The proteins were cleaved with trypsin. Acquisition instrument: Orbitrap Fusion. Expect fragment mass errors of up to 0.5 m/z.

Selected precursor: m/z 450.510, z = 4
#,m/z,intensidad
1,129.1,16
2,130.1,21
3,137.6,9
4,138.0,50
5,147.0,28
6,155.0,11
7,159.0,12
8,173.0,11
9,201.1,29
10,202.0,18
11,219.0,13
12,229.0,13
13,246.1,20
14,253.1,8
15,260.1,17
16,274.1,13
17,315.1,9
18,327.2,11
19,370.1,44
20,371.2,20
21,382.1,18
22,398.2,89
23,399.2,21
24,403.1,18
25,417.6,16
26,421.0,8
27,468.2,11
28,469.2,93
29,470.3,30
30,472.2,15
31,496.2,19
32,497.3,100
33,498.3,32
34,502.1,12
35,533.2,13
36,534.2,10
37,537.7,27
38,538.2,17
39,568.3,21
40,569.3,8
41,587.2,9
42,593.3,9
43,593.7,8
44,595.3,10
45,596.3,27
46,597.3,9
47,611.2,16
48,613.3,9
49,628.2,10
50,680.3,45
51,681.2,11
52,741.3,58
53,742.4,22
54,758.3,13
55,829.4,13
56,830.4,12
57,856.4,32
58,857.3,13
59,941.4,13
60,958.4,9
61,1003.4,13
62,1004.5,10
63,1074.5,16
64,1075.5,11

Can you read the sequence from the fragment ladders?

Precursor m/z = 450.510, charge = 4+, neutral mass = 1798.011 Da.

The y series is read from the C-terminus and starts from water plus a proton (19.018):
y1 147.0: +128.0 = K/Q
y2 246.1: +99.1 = V
y4 472.2: +226.1 = a gap that could be E + P, or L/I + L/I
y5 628.2: +156.0 = R
y6 741.3: +113.1 = L/I
y7 856.4: +115.1 = D
y8 1003.4: +147.0 = F
y9 1074.5: +71.1 = A
Taking the last y ion from MH+ leaves 724.5 = a gap that this step does not resolve

b series, N-terminal end first, starting from the mass of a proton (1.007):
b(n) 327.2: +326.2 = tentatively Y + Y
b(n) 398.2: +71.0 = A
b(n) 497.3: +99.1 = V
b(n) 596.3: +99.0 = V

Between the cleavages of b 596.3 and y 1074.5, by the precursor mass: 129.2 = E

Result: <326.2>AVVEAFDLR<226.1>V(K/Q), incomplete where a mass is shown. Read L as L or I.

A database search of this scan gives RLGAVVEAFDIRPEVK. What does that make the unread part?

326.2 Da is RLG, whose residues add up to 326.207.
226.1 Da is PE, whose residues add up to 226.095.
Calculated mass 1798.010 Da; observed 1798.011 Da.

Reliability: 99%
Peak identities: 497.3 [b5]; 469.2 [a5]; 398.2 [b4]; 741.3 [y6]; 370.1 [a4]; 498.3 [b5 13C]; 856.4 [y7]; 147.0 [y1]; 596.3 [b6]; 537.7 [y9 2+]; 742.4 [y6 13C]; 568.3 [a6]; 399.2 [b4 13C]; 246.1 [y2]; 129.1 [a1 or y1-H2O]; 1074.5 [y9]; 472.2 [y4]; 1003.4 [y8]; 857.3 [y7 13C]; 502.1 [y8 2+]; 1075.5 [y9 13C]; 327.2 [b3]; 628.2 [y5]; 1004.5 [y8 13C]; 597.3 [b6 13C]; 253.1 [b2-NH3]